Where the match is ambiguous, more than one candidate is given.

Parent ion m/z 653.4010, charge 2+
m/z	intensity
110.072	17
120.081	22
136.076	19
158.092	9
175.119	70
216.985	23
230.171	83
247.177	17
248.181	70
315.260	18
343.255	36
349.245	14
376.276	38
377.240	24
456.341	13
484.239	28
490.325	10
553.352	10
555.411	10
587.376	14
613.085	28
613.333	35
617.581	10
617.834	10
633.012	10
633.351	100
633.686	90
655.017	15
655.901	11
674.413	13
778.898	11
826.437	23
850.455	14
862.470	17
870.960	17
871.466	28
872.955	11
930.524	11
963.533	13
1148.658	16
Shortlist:
1) [TMT6plex]-LIVEMDK[TMT6plex] [high]
2) [TMT6plex]-LLMDDLK[TMT6plex] [very low]
More than one sequence is compatible with the scan.
Modifications: a TMT 6/10/11-plex tag on the N-terminus and a TMT 6/10/11-plex tag on K7
Monoisotopic mass: 1304.7780 Da
Explained intensity: 23%
Backbone bonds with an ion: 4 of 6
Taxon: Rattus norvegicus
Stretches of unproven order: E4-D6
Peaks accounted for (first sequence): [(230.171, "whole tag"), (315.260, "a1"), (343.255, "b1"), (376.276, "y1"), (456.341, "b2"), (555.411, "b3"), (850.455, "y5"), (930.524, "b6"), (963.533, "y6")]

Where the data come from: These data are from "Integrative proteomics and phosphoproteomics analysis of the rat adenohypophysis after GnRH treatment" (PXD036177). Source species: Rattus norvegicus. Sample conditions: material: adenohypophysis; multiplexed conditions: negative control and GnRH (gonadorelin) treated. Digestion of the proteins employed trypsin. Spectra from Q Exactive HF, fragmentation method HCD.